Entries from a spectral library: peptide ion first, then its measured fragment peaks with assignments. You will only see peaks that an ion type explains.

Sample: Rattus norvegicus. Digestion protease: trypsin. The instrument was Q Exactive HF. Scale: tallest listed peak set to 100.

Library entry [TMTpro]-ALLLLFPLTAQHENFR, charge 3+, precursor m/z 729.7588
```
* productMz = 110.071, h = 6, ion = Imm-H
* productMz = 120.081, h = 50, ion = Imm-F
* productMz = 175.119, h = 4, ion = y1
* productMz = 183.149, h = 9, ion = int(PL-28)
* productMz = 199.180, h = 1, ion = int(LL-28)
* productMz = 211.144, h = 6, ion = int(PL)
* productMz = 215.139, h = 1, ion = int(LT)
* productMz = 217.134, h = 1, ion = int(FP-28)
* productMz = 227.175, h = 1, ion = int(LL)
* productMz = 245.128, h = 2, ion = int(FP)
* productMz = 294.181, h = 3, ion = int(PLT-18)
* productMz = 305.214, h = 2, ion = whole tag
* productMz = 312.192, h = 4, ion = int(PLT)
* productMz = 322.187, h = 1, ion = y2
* productMz = 348.257, h = 3, ion = a1
* productMz = 376.252, h = 9, ion = b1
* productMz = 383.229, h = 1, ion = int(PLTA)
* productMz = 419.203, h = 1, ion = y3-17
* productMz = 436.230, h = 5, ion = y3
* productMz = 461.340, h = 1, ion = a2
* productMz = 489.336, h = 23, ion = b2
* productMz = 511.288, h = 1, ion = int(PLTAQ)
* productMz = 565.272, h = 6, ion = y4
* productMz = 574.425, h = 3, ion = a3
* productMz = 602.420, h = 71, ion = b3
* productMz = 648.347, h = 2, ion = int(PLTAQH)
* productMz = 685.305, h = 3, ion = y5-17
* productMz = 687.509, h = 4, ion = a4
* productMz = 702.332, h = 18, ion = y5
* productMz = 715.504, h = 100, ion = b4
* productMz = 800.592, h = 3, ion = a5
* productMz = 813.364, h = 4, ion = y6-17
* productMz = 828.588, h = 52, ion = b5
* productMz = 830.390, h = 12, ion = y6
* productMz = 884.399, h = 1, ion = y7-17
* productMz = 901.427, h = 21, ion = y7
* productMz = 947.662, h = 3, ion = a6
* productMz = 975.657, h = 12, ion = b6
* productMz = 984.462, h = 2, ion = y8-18
* productMz = 985.450, h = 3, ion = y8-17
* productMz = 1002.475, h = 40, ion = y8
* productMz = 1097.550, h = 1, ion = y9-18
* productMz = 1098.537, h = 2, ion = y9-17
* productMz = 1115.559, h = 21, ion = y9
* productMz = 1194.601, h = 6, ion = y10-18
* productMz = 1195.589, h = 8, ion = y10-17
* productMz = 1212.612, h = 100, ion = y10
* productMz = 1342.658, h = 2, ion = y11-17
* productMz = 1359.681, h = 19, ion = y11
* productMz = 1472.765, h = 5, ion = y12
* productMz = 1585.845, h = 1, ion = y13
```
Estimated confidence: firm

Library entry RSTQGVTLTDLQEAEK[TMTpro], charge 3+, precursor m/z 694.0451
```
* productMz = 173.092, h = 3, ion = int(EA-28)
* productMz = 183.076, h = 2, ion = int(EA-18)
* productMz = 183.113, h = 2, ion = int(VT-18)
* productMz = 187.144, h = 6, ion = int(TL-28)
* productMz = 197.129, h = 2, ion = int(TL-18)
* productMz = 201.087, h = 2, ion = int(EA)
* productMz = 201.123, h = 6, ion = int(VT)
* productMz = 215.139, h = 5, ion = int(TL)
* productMz = 217.082, h = 3, ion = int(TD)
* productMz = 229.118, h = 3, ion = int(DL)
* productMz = 230.113, h = 2, ion = int(TQ)
* productMz = 240.098, h = 2, ion = int(QE-18)
* productMz = 242.150, h = 4, ion = int(LQ)
* productMz = 258.109, h = 5, ion = int(QE)
* productMz = 298.176, h = 3, ion = int(TLT-18)
* productMz = 305.215, h = 8, ion = whole tag
* productMz = 312.155, h = 2, ion = int(LTD-18)
* productMz = 316.189, h = 1, ion = int(TLT)
* productMz = 330.167, h = 3, ion = int(LTD)
* productMz = 356.690, h = 5, ion = b7-18^2+
* productMz = 422.238, h = 1, ion = b8^2+
* productMz = 431.213, h = 3, ion = int(TLTD)
* productMz = 445.748, h = 3, ion = y5-18^2+
* productMz = 451.320, h = 35, ion = y1
* productMz = 472.762, h = 2, ion = b9^2+
* productMz = 473.246, h = 4, ion = b4
* productMz = 562.352, h = 9, ion = y2-18
* productMz = 580.363, h = 28, ion = y2
* productMz = 601.342, h = 13, ion = a6
* productMz = 629.337, h = 26, ion = b6
* productMz = 633.390, h = 2, ion = y3-18
* productMz = 651.400, h = 30, ion = y3
* productMz = 702.389, h = 5, ion = a7
* productMz = 712.374, h = 13, ion = b7-18
* productMz = 730.385, h = 33, ion = b7
* productMz = 762.432, h = 5, ion = y4-18
* productMz = 780.443, h = 20, ion = y4
* productMz = 815.474, h = 12, ion = a8
* productMz = 825.457, h = 4, ion = b8-18
* productMz = 843.469, h = 15, ion = b8
* productMz = 891.475, h = 6, ion = y5-17
* productMz = 908.501, h = 5, ion = y5
* productMz = 916.522, h = 6, ion = a9
* productMz = 926.505, h = 5, ion = b9-18
* productMz = 944.516, h = 8, ion = b9
* productMz = 1041.532, h = 7, ion = b10-18
* productMz = 1042.516, h = 6, ion = b10-17
* productMz = 1059.543, h = 100, ion = b10
* productMz = 1144.633, h = 2, ion = a11
* productMz = 1172.627, h = 15, ion = b11
* productMz = 1272.692, h = 4, ion = a12
* productMz = 1300.688, h = 4, ion = b12
* productMz = 1429.729, h = 2, ion = b13
```
Estimated confidence: firm

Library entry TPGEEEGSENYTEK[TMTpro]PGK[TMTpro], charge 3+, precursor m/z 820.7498
```
* productMz = 155.082, h = 9, ion = int(PG)
* productMz = 171.113, h = 19, ion = a2
* productMz = 187.071, h = 5, ion = int(GE)
* productMz = 199.108, h = 11, ion = b2
* productMz = 238.119, h = 4, ion = b3-18
* productMz = 241.082, h = 2, ion = int(EE-18)
* productMz = 256.129, h = 11, ion = b3
* productMz = 259.092, h = 3, ion = int(EE)
* productMz = 284.124, h = 18, ion = int(PGE)
* productMz = 305.215, h = 12, ion = whole tag
* productMz = 316.114, h = 4, ion = int(GEE)
* productMz = 357.177, h = 6, ion = a4
* productMz = 367.161, h = 5, ion = b4-18
* productMz = 385.172, h = 14, ion = b4
* productMz = 413.167, h = 14, ion = int(PGEE)
* productMz = 451.320, h = 9, ion = y1
* productMz = 486.220, h = 3, ion = a5
* productMz = 496.204, h = 6, ion = b5-18
* productMz = 508.342, h = 7, ion = y2
* productMz = 514.214, h = 9, ion = b5
* productMz = 542.209, h = 6, ion = int(PGEEE)
* productMz = 562.352, h = 5, ion = int(EK[TMTpro])
* productMz = 599.232, h = 2, ion = int(PGEEEG)
* productMz = 605.394, h = 100, ion = y3
* productMz = 625.247, h = 4, ion = b6-18
* productMz = 643.258, h = 5, ion = b6
* productMz = 663.400, h = 7, ion = int(TEK[TMTpro])
* productMz = 769.300, h = 3, ion = b8-18
* productMz = 826.463, h = 7, ion = int(YTEK[TMTpro])
* productMz = 898.342, h = 3, ion = b9-18
* productMz = 916.353, h = 2, ion = b9
* productMz = 1037.696, h = 27, ion = y4
* productMz = 1148.729, h = 3, ion = y5-18
* productMz = 1166.740, h = 15, ion = y5
* productMz = 1175.444, h = 2, ion = b11-18
* productMz = 1193.457, h = 2, ion = b11
* productMz = 1267.787, h = 30, ion = y6
* productMz = 1412.838, h = 2, ion = y7-18
* productMz = 1430.849, h = 18, ion = y7
* productMz = 1526.875, h = 2, ion = y8-18
* productMz = 1544.894, h = 21, ion = y8
* productMz = 1673.936, h = 11, ion = y9
* productMz = 1760.966, h = 12, ion = y10
* productMz = 1800.965, h = 4, ion = y11-17
* productMz = 1817.989, h = 38, ion = y11
* productMz = 1837.838, h = 2, ion = b14-18
* productMz = 1855.853, h = 3, ion = b14
* productMz = 1929.018, h = 7, ion = y12-18
* productMz = 1947.032, h = 18, ion = y12
* productMz = 2058.063, h = 5, ion = y13-18
* productMz = 2076.077, h = 13, ion = y13
* productMz = 2244.119, h = 5, ion = y15-18
* productMz = 2262.140, h = 14, ion = y15
* productMz = 2341.178, h = 7, ion = y16-18
* productMz = 2359.191, h = 20, ion = y16
```
Estimated confidence: firm

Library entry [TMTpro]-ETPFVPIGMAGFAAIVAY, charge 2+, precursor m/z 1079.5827
```
* productMz = 120.081, h = 3, ion = Imm-F
* productMz = 183.149, h = 3, ion = int(PI-28)
* productMz = 211.144, h = 2, ion = int(PI)
* productMz = 260.106, h = 1, ion = int(GMA)
* productMz = 268.166, h = 14, ion = int(PIG)
* productMz = 276.134, h = 2, ion = int(AGF)
* productMz = 347.171, h = 2, ion = int(AGFA)
* productMz = 399.206, h = 4, ion = int(PIGM)
* productMz = 434.257, h = 3, ion = b1
* productMz = 470.243, h = 6, ion = int(PIGMA)
* productMz = 527.265, h = 10, ion = int(PIGMAG)
* productMz = 535.305, h = 7, ion = b2
* productMz = 751.431, h = 2, ion = a4
* productMz = 779.426, h = 16, ion = b4
* productMz = 850.499, h = 7, ion = a5
* productMz = 860.483, h = 1, ion = b5-18
* productMz = 878.494, h = 100, ion = b5
* productMz = 975.547, h = 8, ion = b6
* productMz = 1060.636, h = 1, ion = a7
* productMz = 1088.632, h = 12, ion = b7
* productMz = 1145.652, h = 25, ion = b8
* productMz = 1276.694, h = 13, ion = b9
* productMz = 1347.731, h = 10, ion = b10
* productMz = 1404.752, h = 12, ion = b11
* productMz = 1551.819, h = 2, ion = b12
* productMz = 1604.843, h = 1, ion = b13-18
```
Estimated confidence: firm